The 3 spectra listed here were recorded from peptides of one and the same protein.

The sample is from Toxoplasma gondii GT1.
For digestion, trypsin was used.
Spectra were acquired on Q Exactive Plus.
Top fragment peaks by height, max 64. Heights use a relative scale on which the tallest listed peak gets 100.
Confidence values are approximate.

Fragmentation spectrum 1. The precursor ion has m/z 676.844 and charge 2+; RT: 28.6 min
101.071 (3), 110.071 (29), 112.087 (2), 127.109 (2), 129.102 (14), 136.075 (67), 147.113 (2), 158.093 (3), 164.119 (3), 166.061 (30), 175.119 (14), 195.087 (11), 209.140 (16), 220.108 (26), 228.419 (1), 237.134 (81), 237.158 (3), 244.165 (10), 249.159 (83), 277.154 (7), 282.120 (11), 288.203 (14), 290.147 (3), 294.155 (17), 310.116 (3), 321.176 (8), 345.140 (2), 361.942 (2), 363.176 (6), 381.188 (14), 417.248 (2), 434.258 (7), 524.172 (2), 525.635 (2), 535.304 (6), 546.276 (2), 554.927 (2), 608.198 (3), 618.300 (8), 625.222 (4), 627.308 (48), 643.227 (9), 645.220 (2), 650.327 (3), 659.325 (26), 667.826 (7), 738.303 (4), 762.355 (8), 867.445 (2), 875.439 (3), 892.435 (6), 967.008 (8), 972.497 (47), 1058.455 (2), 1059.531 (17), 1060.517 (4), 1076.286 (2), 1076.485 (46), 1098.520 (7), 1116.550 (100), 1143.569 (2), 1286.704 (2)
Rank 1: VHGSPLSEEELR, near certain, 99%
Fragment matches: 110.071 [imm. H], 112.087 [imm. R-NH3], 158.093 [y1-NH3], 175.119 [y1], 195.087 [HG internal], 209.140 [a2], 237.134 [b2], 282.120 [HGS internal], 288.203 [y2], 294.155 [b3], 363.176 [b4-H2O], 381.188 [b4], 417.248 [y3], 618.300 [y11-H2O²⁺], 627.308 [y11²⁺], 762.355 [y6], 875.439 [y7], 972.497 [y8], 1059.531 [y9], 1116.550 [y10]

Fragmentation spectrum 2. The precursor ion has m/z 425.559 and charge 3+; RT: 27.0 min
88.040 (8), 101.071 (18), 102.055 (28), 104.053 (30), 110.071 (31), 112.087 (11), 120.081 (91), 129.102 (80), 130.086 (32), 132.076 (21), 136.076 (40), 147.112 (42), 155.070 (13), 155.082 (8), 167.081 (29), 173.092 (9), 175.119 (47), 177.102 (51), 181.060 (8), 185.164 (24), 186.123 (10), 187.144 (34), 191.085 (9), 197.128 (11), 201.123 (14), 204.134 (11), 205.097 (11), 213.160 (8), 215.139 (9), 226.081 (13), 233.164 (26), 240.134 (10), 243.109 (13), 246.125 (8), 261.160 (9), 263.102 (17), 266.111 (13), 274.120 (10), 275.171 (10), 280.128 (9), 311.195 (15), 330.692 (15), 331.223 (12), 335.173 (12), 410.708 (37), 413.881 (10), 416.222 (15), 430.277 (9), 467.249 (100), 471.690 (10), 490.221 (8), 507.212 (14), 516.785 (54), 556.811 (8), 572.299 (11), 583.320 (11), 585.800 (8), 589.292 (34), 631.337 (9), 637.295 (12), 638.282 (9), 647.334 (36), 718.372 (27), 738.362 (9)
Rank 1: NQVLC(cam)LSERR, near certain, 99%
Fragment matches: 101.071 [imm. Q], 102.055 [imm. E], 112.087 [imm. R-NH3], 175.119 [y1], 226.081 [b2-NH3], 243.109 [b2], 330.692 [y5²⁺], 331.223 [y2], 410.708 [y6²⁺], 467.249 [y7²⁺], 516.785 [y8²⁺], 572.299 [y9-NH3²⁺]

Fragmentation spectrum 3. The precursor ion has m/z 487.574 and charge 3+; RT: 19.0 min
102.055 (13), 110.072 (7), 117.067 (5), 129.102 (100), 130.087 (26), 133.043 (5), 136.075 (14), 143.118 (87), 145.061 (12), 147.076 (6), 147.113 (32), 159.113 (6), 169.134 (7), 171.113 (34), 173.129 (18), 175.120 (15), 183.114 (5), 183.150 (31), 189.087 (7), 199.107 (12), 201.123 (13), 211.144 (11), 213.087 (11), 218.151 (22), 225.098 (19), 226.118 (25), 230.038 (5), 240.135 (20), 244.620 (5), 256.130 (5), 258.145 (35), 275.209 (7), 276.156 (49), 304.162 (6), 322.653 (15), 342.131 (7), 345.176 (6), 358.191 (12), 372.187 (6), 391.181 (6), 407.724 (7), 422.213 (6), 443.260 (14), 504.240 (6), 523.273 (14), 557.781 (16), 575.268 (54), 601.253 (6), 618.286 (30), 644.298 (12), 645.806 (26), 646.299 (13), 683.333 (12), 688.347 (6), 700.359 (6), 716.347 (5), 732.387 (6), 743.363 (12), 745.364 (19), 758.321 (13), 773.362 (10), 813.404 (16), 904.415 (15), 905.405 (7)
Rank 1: AVKEQC(cam)GLSPDEK, near certain, 99%
Fragment matches: 102.055 [imm. E], 129.102 [y1-H2O], 130.087 [y1-NH3], 133.043 [imm. C(cam)], 143.118 [a2], 147.113 [y1], 171.113 [b2], 244.620 [y4²⁺], 258.145 [y2-H2O], 276.156 [y2], 342.131 [PDE internal], 391.181 [y3], 575.268 [y5], 645.806 [y11²⁺], 688.347 [y6], 716.347 [b6], 745.364 [y7], 773.362 [b7], 905.405 [y8]

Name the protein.
Transketolase (TGGT1_318310, S7VTA7).

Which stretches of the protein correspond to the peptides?
VHGSPLSEEELR (291-302), AVKEQCGLSPDEK (303-315), NQVLCLSERR (629-638).

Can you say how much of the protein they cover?
35 out of 699 residues (5%).